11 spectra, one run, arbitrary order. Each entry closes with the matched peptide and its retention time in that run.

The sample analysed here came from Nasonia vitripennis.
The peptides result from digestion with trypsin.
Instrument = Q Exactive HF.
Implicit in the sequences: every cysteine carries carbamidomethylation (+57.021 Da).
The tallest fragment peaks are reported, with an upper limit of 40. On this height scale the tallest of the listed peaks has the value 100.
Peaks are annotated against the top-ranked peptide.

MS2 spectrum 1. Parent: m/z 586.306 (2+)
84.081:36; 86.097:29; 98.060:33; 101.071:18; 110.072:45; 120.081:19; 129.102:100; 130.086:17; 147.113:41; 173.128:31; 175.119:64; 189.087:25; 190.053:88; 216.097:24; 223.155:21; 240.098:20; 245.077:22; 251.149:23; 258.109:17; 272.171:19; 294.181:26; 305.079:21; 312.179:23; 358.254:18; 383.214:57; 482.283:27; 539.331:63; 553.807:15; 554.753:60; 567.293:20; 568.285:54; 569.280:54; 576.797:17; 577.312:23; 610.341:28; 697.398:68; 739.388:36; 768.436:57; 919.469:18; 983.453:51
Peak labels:
y1: 175.119
y2: 272.171
y5: 539.331
y7: 697.398
y8: 768.436
b2: 189.087
y6-NH3++: 312.179
b3-H2O: 258.109
imm(Q): 101.071
Candidate: STSQAGTPVAPR
Confidence in the match: 99%
Recorded at 18.3 min

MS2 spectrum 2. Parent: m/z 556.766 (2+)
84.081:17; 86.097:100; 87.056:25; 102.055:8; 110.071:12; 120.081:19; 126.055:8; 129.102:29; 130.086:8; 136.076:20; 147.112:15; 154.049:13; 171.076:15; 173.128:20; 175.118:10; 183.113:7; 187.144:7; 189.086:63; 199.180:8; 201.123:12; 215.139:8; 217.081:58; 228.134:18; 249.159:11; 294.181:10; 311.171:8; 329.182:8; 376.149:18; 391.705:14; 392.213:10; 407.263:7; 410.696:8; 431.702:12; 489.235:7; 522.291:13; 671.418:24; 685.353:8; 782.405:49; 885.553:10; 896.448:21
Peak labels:
y1: 147.112
y2: 294.181
y3: 407.263
y4: 522.291
y5: 685.353
y6: 782.405
y6++: 391.705
y7: 896.448
b2: 217.081
y1-H2O: 129.102
y1-NH3: 130.086
a2: 189.086
int. PYD: 376.149
int. PYDL: 489.235
imm(K-NH3): 84.081
imm(L/I): 86.097
imm(N): 87.056
imm(E): 102.055
imm(F): 120.081
imm(Y): 136.076
Candidate: SENPYDLFK
Confidence in the match: 99%
Recorded at 64.2 min

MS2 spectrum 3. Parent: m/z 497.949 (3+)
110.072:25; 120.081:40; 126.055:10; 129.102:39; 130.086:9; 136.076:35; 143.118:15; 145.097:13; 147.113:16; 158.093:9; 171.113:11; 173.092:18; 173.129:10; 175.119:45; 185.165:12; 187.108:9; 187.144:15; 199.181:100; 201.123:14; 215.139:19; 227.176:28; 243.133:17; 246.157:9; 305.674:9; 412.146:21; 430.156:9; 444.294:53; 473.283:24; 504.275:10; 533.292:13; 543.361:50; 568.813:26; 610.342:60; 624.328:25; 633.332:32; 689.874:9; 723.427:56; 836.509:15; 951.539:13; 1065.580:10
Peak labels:
y1: 175.119
y2: 246.157
y4: 473.283
y5: 610.342
y5++: 305.674
y6: 723.427
y7: 836.509
y8: 951.539
y9: 1065.580
y9++: 533.292
y10++: 568.813
y11++: 633.332
y12++: 689.874
b2: 227.176
y1-NH3: 158.093
y11-H2O++: 624.328
a2: 199.181
int. LE-CO: 215.139
int. LE: 243.133
int. EAND: 430.156
imm(H): 110.072
Candidate: LLEANDILHNLAR
Confidence in the match: 99%
Recorded at 70.6 min

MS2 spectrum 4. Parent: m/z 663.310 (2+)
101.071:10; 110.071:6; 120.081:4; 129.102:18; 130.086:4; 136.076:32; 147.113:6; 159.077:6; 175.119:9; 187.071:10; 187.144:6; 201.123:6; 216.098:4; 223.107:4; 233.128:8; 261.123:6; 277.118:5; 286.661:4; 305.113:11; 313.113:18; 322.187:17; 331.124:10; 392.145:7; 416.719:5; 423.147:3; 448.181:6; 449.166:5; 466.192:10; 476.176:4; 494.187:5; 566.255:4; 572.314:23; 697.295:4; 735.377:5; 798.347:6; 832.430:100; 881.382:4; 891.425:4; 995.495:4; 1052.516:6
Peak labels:
y1: 175.119
y6: 572.314
y6++: 286.661
y7: 735.377
y8: 832.430
y8++: 416.719
y9: 995.495
y10: 1052.516
b2: 187.071
b4: 331.124
b5: 494.187
b4-H2O: 313.113
b5-H2O: 476.176
a2: 159.077
a5: 466.192
int. ASG: 216.098
int. YP-CO: 233.128
int. YP: 261.123
imm(Y): 136.076
Candidate: DASGYPYPTAAGR
Confidence in the match: 99%
Recorded at 40.0 min

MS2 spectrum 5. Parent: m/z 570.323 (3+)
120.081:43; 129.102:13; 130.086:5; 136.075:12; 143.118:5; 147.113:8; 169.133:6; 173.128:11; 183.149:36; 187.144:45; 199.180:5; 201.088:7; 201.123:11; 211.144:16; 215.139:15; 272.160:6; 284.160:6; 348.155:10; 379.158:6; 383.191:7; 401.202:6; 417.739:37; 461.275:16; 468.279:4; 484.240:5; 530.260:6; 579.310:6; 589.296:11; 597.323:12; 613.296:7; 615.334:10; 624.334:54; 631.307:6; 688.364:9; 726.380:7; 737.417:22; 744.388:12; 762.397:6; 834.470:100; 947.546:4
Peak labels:
y1: 147.113
y4: 461.275
y5: 624.334
y6: 737.417
y7: 834.470
y7++: 417.739
y8: 947.546
b2: 215.139
b6: 615.334
b7: 762.397
y1-H2O: 129.102
y1-NH3: 130.086
b3-H2O: 284.160
b5-H2O: 468.279
b6-H2O: 597.323
b7-H2O: 744.388
a2: 187.144
int. LS-CO: 173.128
int. LP-CO: 183.149
int. AE: 201.088
int. LS: 201.123
int. LP: 211.144
int. SLA: 272.160
int. AEF: 348.155
int. YSQ: 379.158
int. SLAE: 401.202
int. PIYSQ: 589.296
int. PIYSQV: 688.364
imm(F): 120.081
imm(Y): 136.075
Candidate: TLSLAEFLPIYSQVK
Confidence in the match: 99%
Recorded at 87.2 min

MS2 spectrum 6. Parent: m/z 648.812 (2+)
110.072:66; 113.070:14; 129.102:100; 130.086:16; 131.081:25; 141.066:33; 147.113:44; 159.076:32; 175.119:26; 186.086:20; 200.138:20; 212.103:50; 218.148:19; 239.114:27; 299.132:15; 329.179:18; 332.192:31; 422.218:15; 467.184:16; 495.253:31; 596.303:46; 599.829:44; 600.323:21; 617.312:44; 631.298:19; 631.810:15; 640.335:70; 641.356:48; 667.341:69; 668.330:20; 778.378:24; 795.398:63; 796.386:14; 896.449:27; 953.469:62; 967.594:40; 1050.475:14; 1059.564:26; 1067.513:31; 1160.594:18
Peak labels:
y1: 147.113
y2: 218.148
y3: 332.192
y4: 495.253
y5: 596.303
y6: 667.341
y7: 795.398
y8: 896.449
y9: 953.469
y10: 1067.513
b2: 159.076
y1-H2O: 129.102
y1-NH3: 130.086
y2-H2O: 200.138
y7-NH3: 778.378
y10-NH3: 1050.475
b2-H2O: 141.066
b3-H2O: 212.103
a2: 131.081
int. AN: 186.086
Candidate: GTANGTQATYNAK
Confidence in the match: 99%
Recorded at 13.0 min

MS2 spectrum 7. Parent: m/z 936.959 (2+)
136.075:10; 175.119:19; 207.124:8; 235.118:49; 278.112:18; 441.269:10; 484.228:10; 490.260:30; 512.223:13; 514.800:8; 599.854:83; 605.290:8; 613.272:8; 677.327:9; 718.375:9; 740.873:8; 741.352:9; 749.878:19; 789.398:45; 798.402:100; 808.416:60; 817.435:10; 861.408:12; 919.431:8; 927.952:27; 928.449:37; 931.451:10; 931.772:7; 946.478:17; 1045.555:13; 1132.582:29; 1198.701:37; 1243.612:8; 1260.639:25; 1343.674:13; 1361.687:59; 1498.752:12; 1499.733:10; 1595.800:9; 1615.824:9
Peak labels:
y1: 175.119
y4: 490.260
y5: 605.290
y6: 718.375
y7: 817.435
y8: 946.478
y9: 1045.555
y10: 1132.582
y11: 1260.639
y12: 1361.687
y13: 1498.752
y13++: 749.878
y14: 1595.800
y14++: 798.402
b2: 278.112
b4: 512.223
b5: 613.272
y11-NH3: 1243.612
y12-H2O: 1343.674
y13-H2O++: 740.873
y14-H2O++: 789.398
a4: 484.228
prec-H2O++: 927.952
prec-NH3++: 928.449
int. PH-CO: 207.124
int. PH: 235.118
int. VEVL: 441.269
imm(Y): 136.075
Candidate: YNPHTQSVEVLDSVER
Confidence in the match: 99%
Recorded at 46.3 min

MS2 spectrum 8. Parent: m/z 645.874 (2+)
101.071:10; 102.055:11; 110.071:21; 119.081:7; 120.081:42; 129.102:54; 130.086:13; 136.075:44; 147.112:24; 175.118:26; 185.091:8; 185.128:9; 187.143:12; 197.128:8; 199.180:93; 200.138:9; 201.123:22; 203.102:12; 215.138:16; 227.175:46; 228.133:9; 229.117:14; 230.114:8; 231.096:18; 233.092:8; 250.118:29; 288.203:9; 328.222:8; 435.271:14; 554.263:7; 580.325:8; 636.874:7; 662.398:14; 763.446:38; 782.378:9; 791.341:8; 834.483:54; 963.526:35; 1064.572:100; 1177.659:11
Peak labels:
y1: 175.118
y2: 288.203
y3: 435.271
y5: 662.398
y6: 763.446
y7: 834.483
y8: 963.526
y9: 1064.572
y10: 1177.659
b2: 227.175
b3: 328.222
y10-H2O++: 580.325
a2: 199.180
prec-H2O++: 636.874
int. LT-CO: 187.143
int. LT-H2O: 197.128
int. NL-CO: 200.138
int. TE-CO: 203.102
int. LT: 215.138
int. NL: 228.133
int. TE: 231.096
imm(E): 102.055
imm(F): 120.081
Candidate: ILTEATNLFLR
Confidence in the match: 99%
Recorded at 77.4 min

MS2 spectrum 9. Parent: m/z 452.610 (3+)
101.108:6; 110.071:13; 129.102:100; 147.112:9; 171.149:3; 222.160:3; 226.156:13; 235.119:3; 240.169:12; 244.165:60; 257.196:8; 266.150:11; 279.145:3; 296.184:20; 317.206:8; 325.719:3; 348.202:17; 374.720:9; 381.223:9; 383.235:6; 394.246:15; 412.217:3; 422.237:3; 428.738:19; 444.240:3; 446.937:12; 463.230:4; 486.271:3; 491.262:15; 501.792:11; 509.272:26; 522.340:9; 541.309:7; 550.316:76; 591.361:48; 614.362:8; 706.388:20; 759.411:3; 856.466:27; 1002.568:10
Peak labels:
y1: 147.112
y2: 244.165
y3: 381.223
y5: 591.361
y5++: 296.184
y6: 706.388
y9: 1002.568
y9++: 501.792
y10++: 550.316
y11++: 614.362
b2: 257.196
b2++: 129.102
b4++: 226.156
b5: 522.340
b6++: 325.719
b7++: 383.235
y10-H2O++: 541.309
b2-NH3: 240.169
b6-NH3++: 317.206
b7-NH3++: 374.720
a1: 101.108
prec-NH3+++: 446.937
int. HP: 235.119
int. PPA: 266.150
int. PIH: 348.202
int. KPPA: 394.246
int. PAKD: 412.217
int. DPIH: 463.230
int. PPAKD: 509.272
imm(H): 110.071
Candidate: KKPPAKDPIHPK
Confidence in the match: 99%
Recorded at 7.3 min

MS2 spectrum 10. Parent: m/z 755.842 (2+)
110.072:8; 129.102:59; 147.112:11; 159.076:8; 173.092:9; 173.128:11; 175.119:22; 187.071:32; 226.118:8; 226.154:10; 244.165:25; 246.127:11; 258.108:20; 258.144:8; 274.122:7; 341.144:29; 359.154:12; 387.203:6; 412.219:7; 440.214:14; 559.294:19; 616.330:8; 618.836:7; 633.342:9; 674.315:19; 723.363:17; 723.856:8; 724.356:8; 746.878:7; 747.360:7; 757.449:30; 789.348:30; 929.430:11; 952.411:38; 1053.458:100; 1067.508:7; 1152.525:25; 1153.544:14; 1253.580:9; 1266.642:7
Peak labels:
y1: 175.119
y5: 559.294
y6: 674.315
y7: 789.348
y8: 952.411
y9: 1053.458
y10: 1152.525
y11: 1253.580
b2: 187.071
b3: 258.108
b4: 359.154
b4-H2O: 341.144
b5-H2O: 440.214
a2: 159.076
int. AT: 173.092
Candidate: GEATVTYDDQNAAR
Confidence in the match: 99%
Recorded at 25.3 min

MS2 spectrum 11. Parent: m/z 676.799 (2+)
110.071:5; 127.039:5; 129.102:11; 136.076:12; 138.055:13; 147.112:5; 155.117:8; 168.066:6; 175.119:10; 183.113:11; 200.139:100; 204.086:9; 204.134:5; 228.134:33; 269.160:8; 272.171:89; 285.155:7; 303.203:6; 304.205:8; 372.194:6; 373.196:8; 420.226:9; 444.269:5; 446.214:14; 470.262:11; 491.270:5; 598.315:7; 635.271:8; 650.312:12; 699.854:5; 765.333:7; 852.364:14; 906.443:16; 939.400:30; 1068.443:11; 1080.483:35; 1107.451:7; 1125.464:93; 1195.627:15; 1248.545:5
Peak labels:
y1: 175.119
y6: 650.312
y7: 765.333
y8: 852.364
y9: 939.400
y10: 1068.443
y11: 1125.464
b2: 228.134
b3: 285.155
y11-H2O: 1107.451
a2: 200.139
Candidate: NIGESSDTESTGR
Confidence in the match: 99%
Recorded at 15.7 min